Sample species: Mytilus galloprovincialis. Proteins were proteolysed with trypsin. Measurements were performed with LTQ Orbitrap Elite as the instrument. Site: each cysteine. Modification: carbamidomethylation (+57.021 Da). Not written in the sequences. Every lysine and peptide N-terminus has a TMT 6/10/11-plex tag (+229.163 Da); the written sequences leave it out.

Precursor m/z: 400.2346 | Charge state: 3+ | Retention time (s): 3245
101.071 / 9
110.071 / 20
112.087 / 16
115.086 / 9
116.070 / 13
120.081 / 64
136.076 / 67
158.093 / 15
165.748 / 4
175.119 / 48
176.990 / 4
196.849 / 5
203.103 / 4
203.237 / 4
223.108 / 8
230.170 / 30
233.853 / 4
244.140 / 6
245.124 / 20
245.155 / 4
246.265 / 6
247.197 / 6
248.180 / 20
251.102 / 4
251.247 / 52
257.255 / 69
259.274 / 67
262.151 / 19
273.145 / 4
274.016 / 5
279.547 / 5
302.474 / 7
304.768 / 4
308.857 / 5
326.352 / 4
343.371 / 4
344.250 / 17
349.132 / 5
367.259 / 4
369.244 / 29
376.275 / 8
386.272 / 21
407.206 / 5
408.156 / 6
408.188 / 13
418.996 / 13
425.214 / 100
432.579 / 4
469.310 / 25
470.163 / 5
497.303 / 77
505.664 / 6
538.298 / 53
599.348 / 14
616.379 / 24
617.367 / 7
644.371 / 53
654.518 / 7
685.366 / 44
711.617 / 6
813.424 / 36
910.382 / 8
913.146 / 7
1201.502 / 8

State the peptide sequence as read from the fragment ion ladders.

Neutral mass 1197.682 Da (precursor m/z 400.2346, 3+).

The y-ion series, read from the C-terminus, with a start of 19.018 (water plus a proton):
y1 175.119: +156.101 = R
y2 262.151: +87.032 = S
y3 425.214: +163.063 = Y
y4 538.298: +113.084 = L/I
y5 685.366: +147.068 = F
y6 813.424: +128.058 = Q
Between the last y ion and the whole peptide (MH+): 385.27 = R with the terminal +229.16

The match is the peptide RQFIYSR. Its calculated mass is 1197.682 Da. Note that the steps do not separate L from I.

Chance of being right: 0.99
Labelled peaks: y3 (425.214), b2-NH3 (497.303), immonium Y (136.076), immonium F (120.081), b3-NH3 (644.371), y4 (538.298), y1 (175.119), y5 (685.366), y6 (813.424), intact tag (230.170), b1 (386.272), y2-NH3 (245.124), y2 (262.151), immonium R-NH3 (112.087), y1-NH3 (158.093), y3-NH3 (408.188), immonium Q (101.071), internal YS-CO (223.108), y2-H2O (244.140), y3-H2O (407.206), internal YS (251.102)